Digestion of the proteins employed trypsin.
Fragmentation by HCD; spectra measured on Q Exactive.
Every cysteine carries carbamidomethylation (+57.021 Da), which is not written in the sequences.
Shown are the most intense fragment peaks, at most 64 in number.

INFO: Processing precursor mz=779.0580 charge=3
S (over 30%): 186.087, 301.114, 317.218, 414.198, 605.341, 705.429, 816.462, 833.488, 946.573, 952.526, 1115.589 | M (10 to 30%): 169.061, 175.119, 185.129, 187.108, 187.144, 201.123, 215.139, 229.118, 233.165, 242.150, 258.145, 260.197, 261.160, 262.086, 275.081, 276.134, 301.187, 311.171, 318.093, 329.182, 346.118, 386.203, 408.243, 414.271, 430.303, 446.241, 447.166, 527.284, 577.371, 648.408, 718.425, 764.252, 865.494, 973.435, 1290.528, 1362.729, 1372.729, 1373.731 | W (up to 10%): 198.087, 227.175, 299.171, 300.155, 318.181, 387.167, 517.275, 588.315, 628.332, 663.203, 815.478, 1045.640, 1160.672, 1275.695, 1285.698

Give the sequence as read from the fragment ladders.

Neutral mass 2334.152 Da (precursor m/z 779.0580, 3+).

Starting from water plus a proton (19.018), the y series reads from the C-terminus:
y2 260.197: +241.179 = a gap, perhaps K + L/I
y3 317.218: +57.021 = G
y4 430.303: +113.085 = L/I
y5 577.371: +147.068 = F
y6 648.408: +71.037 = A
y7 705.429: +57.021 = G
y8 833.488: +128.059 = Q
y9 946.573: +113.085 = L/I
y10 1045.640: +99.067 = V
y11 1160.672: +115.032 = D
y12 1275.695: +115.023 = D
y13 1362.729: +87.034 = S
Mass difference, last y ion to MH+: 972.43 = an unresolved gap

Take a proton (1.007) as the start and read the b series from the N-terminus:
b2 186.087: +185.080 = a gap, perhaps A + N, or G + Q
b3 301.114: +115.027 = D
b4 414.198: +113.084 = L/I
b5 527.284: +113.086 = L/I
b6 628.332: +101.048 = T
b(n) 973.435: +345.103 = an unresolved gap
b(n) 1290.528: +317.093 = an unresolved gap

Reading, N- to C-terminus: <185.080>DLLT<345.103>SDDVLQGAFLG<241.179> (unresolved stretches are given as masses). L stands for leucine or isoleucine, which have the same mass.

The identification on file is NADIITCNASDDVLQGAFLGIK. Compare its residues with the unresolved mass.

NA weighs 185.080, for the gap of 185.080.
C(cam)NA weighs 345.111, for the gap of 345.103.
IK weighs 241.179, for the gap of 241.179.
Total: 2334.153 Da calculated, 2334.152 Da from the precursor.

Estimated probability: 0.99
Labelled peaks:
m/z 169.061: b2-NH3
m/z 186.087: b2
m/z 187.144: int. IT-CO
m/z 201.123: int. DI-CO
m/z 215.139: int. IT
m/z 227.175: int. II
m/z 229.118: int. DI
m/z 233.165: int. FL-CO
m/z 242.150: int. LQ
m/z 260.197: y2
m/z 261.160: int. FL
m/z 262.086: int. TC
m/z 275.081: int. CN
m/z 276.134: int. GAF
m/z 299.171: int. LQG
m/z 300.155: int. ADI
m/z 301.114: b3
m/z 317.218: y3
m/z 318.093: int. SDD
m/z 318.181: int. FLG
m/z 346.118: int. CNA
m/z 386.203: a4
m/z 414.198: b4
m/z 430.303: y4
m/z 447.166: int. TCNA
m/z 527.284: b5
m/z 577.371: y5
m/z 628.332: b6
m/z 648.408: y6
m/z 705.429: y7
m/z 816.462: y8-NH3
m/z 833.488: y8
m/z 946.573: y9
m/z 973.435: b9
m/z 1045.640: y10
m/z 1160.672: y11
m/z 1275.695: y12
m/z 1290.528: b12
m/z 1362.729: y13